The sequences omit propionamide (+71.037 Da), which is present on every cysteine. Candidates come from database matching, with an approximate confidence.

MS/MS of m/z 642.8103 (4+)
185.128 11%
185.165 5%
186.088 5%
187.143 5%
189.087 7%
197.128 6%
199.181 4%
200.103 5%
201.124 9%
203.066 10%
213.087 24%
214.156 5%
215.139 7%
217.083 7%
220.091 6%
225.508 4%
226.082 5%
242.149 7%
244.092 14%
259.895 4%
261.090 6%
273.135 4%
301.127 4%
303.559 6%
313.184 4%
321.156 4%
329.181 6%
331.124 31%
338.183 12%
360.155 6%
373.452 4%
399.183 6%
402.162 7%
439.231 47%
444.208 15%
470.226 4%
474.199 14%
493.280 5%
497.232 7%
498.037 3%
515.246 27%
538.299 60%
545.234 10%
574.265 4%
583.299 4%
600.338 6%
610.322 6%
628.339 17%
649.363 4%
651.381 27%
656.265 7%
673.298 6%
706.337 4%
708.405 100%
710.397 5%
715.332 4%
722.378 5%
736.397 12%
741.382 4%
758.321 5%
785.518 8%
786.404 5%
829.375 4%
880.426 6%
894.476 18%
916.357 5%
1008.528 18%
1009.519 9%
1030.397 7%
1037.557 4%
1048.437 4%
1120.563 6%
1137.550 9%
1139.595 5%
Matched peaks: int(IA) 185.128; int(NA) 186.088; int(AGA) 200.103; int(VT) 201.124; b2 203.066; int(PD) 213.087; int(QI-CO) 214.156; int(QI) 242.149; int(DQ) 244.092; int(ME) 261.090; y2-NH3 321.156; b3 331.124; y2 338.183; int(PDF) 360.155; y3 439.231; b4 444.208; int(PDFN) 474.199; b5-H2O 497.232; b5 515.246; y4 538.299; int(PDFNA) 545.234; b6-H2O 610.322; y5 651.381; y6 708.405; y7 894.476; y8 1008.528
Plausible peptides:
  SDQIALPDFNAGAMENWGLVTYR, probability 99%
PTMs: none; Formula: C114H170N30O36S; Calculated mass: 2567.2115 Da; Error: +0.2 ppm; Share of listed intensity explained: 65%; From protein: Aminopeptidase N (ANPEP, P79098); Location: 338-360; Species: Bos taurus; Neutral mass: 2567.212 Da; Order not fixed by the main ion series: S1-D2, L6-E15, Y22-R23

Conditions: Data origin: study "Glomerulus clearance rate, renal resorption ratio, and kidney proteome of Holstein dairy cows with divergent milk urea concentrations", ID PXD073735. The sample derives from Bos taurus. Experimental condition: strain: German Holstein; material: kidney cortex and medulla; medium: total mixed ration, 15% crude protein. Digestion enzyme: trypsin. Note that the instrument was Q Exactive HF.